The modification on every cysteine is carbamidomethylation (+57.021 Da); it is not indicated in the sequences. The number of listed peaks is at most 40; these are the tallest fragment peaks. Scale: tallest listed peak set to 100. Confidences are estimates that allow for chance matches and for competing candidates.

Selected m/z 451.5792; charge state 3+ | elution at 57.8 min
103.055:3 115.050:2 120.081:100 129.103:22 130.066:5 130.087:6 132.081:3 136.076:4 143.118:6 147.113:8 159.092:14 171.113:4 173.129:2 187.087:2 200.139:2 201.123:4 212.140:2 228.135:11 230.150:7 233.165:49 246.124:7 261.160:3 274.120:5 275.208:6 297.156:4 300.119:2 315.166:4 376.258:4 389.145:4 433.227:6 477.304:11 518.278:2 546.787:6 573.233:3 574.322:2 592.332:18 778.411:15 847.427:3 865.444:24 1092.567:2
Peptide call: SLFM(+15.99)LKELNNK
ID confidence: possible, 45%
Other contenders: nothing close
Precursor neutral mass: 1351.716 Da
Peak annotations:
120.081 imm(F)
129.103 y1-H2O
130.087 y1-NH3
147.113 y1
173.129 a2
200.139 int(LN-CO)
201.123 b2
228.135 int(LN)
261.160 y2
433.227 b7++
546.787 b9++
847.427 b7-H2O
865.444 b7
1092.567 b9

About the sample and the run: The sample originates from Homo sapiens. Experimental condition: material: brain tumor tissue; clinical group: meningioma. Digestion was done with trypsin. Note that the data were acquired on Q Exactive with HCD fragmentation.